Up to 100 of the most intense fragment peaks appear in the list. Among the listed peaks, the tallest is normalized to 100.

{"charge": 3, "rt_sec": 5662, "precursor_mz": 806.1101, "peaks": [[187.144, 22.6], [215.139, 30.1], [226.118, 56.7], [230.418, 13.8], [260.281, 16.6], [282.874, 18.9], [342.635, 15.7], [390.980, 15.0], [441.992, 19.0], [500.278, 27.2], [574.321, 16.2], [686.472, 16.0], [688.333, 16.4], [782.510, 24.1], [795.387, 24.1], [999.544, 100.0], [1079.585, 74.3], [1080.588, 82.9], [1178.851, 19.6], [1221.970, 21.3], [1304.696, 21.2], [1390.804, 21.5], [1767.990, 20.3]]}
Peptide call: VQQRPLLEDPQLPSGALIDQAK [low, 60%]
Measured neutral mass: 2415.308 Da
Peak assignments:
- y10 2+, 500.278
- y5, 574.321
- y10, 999.544
- b9, 1079.585
- b9 iso1, 1080.588
- b11, 1304.696

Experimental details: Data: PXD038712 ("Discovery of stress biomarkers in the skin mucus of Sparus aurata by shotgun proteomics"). Sample species: Sparus aurata. The sample: material: skin mucus; treatment: hypoxia. Enzyme used for proteolysis: trypsin. MS used: Q Exactive.